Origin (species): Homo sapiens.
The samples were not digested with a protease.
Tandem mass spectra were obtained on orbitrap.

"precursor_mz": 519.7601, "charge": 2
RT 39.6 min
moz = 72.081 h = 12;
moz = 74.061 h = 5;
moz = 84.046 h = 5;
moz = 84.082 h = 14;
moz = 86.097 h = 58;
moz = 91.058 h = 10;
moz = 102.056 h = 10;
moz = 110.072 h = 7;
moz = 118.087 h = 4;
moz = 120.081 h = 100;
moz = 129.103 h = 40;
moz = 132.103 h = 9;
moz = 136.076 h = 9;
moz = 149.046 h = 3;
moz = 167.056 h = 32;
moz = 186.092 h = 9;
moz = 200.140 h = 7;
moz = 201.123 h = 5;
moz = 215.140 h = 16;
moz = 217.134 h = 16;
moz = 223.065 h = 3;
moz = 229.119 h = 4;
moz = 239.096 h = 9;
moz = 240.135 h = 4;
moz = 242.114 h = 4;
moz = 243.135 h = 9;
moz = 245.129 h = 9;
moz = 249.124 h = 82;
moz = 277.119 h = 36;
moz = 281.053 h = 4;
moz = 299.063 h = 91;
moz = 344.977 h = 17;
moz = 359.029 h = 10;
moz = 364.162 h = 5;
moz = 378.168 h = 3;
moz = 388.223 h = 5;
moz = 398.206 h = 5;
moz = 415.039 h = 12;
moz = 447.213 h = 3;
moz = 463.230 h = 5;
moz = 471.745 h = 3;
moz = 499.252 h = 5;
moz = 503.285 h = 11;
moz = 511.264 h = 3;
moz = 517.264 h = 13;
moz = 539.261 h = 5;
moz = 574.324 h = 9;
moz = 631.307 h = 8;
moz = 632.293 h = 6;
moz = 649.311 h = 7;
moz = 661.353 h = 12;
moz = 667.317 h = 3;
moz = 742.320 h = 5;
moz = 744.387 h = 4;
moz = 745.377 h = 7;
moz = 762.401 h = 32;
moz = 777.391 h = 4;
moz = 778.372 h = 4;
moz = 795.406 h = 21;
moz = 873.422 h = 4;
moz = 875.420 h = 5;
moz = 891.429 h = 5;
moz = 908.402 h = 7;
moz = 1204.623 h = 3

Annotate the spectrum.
{"y1 +I": 132.103, "y4 +KEN": 503.285, "y5 +A": 574.324, "y6 +S": 661.353, "y7 +T": 762.401, "b2 +FE": 277.119, "b3 +T": 378.168, "y2-NH3": 229.119, "y7-H2O": 744.387, "y7-NH3": 745.377, "a2": 249.124, "internal AK": 200.140, "internal TSAK": 388.223, "imm(T)": 74.061, "imm(E-H2O)": 84.046, "imm(K-NH3)": 84.082, "imm(L/I)": 86.097, "imm(E)": 102.056, "imm(F)": 120.081}

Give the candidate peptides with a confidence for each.
FETSAKENI 99%

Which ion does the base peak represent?
m/z 120.081 is labelled imm(F), which refers to the immonium ion of phenylalanine.